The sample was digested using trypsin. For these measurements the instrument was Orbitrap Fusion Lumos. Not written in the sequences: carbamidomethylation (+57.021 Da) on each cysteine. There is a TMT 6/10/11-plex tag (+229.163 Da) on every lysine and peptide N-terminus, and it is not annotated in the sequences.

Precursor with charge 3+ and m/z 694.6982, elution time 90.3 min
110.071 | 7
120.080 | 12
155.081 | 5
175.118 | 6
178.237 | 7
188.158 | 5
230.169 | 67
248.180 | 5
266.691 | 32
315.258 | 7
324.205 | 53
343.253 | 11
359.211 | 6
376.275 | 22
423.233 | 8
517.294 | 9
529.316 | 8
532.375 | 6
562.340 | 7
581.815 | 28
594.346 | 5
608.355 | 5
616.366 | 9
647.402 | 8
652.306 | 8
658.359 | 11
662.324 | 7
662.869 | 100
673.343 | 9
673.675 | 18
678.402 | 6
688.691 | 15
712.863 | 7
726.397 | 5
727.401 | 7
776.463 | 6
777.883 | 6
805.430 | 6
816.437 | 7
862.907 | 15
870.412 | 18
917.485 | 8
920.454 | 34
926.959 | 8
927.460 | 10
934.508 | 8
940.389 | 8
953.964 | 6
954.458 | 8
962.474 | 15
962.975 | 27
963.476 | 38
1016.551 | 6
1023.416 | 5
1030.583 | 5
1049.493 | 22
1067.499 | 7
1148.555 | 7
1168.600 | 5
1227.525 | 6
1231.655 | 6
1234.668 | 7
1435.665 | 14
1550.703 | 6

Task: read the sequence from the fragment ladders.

The precursor, m/z 694.6982 with charge state 3+, has neutral mass 2081.073 Da.

y series read C-terminus first; origin at water plus a proton (19.018):
y1 376.275: +357.257 = K(+229.16)
y2 532.375: +156.100 = R
y3 647.402: +115.027 = D
y? 934.508: +287.106 = an open gap
MH+ - last y ion: 1147.57 = an open gap

Reading from the N-terminal end, the b series starts at a proton (1.007):
b1 343.253: +342.246 = L/I with the terminal +229.16
b? 529.316: +186.063 = tentatively W, or A + D, or E + G, order unknown
b? 658.359: +129.043 = E
b? 805.430: +147.071 = F
b? 920.454: +115.024 = D
b? 1049.493: +129.039 = E
b? 1148.555: +99.062 = V
b? 1435.665: +287.110 = tentatively T + W, order unknown
b? 1550.703: +115.038 = D
How far from the last b ion to MH+ minus water? 513.37 = tentatively K(+229.16) + R, order unknown

Result: L[186.063 Da]EFDEV[287.110 Da]DRK, incomplete where a mass is shown. L stands for leucine or isoleucine, which have the same mass.

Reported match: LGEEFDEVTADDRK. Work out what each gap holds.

186.063 Da is GE, whose residues add up to 186.064.
287.110 Da is TAD, whose residues add up to 287.112.
Peptide mass: 2081.068 Da (calculated).

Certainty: 0.99
Interpreted peaks:
* 120.080 = immonium F
* 230.169 = intact tag
* 266.691 = y2++
* 315.258 = a1
* 324.205 = y3++
* 343.253 = b1
* 376.275 = y1
* 517.294 = y7++
* 529.316 = b3
* 532.375 = y2
* 581.815 = y8++
* 647.402 = y3
* 658.359 = b4
* 688.691 = precursor-H2O+++
* 712.863 = y10++
* 805.430 = b5
* 816.437 = y5-NH3
* 870.412 = y13++
* 917.485 = y6-NH3
* 920.454 = b6
* 934.508 = y6
* 1016.551 = y7-NH3
* 1049.493 = b7
* 1148.555 = b8
* 1435.665 = b11
* 1550.703 = b12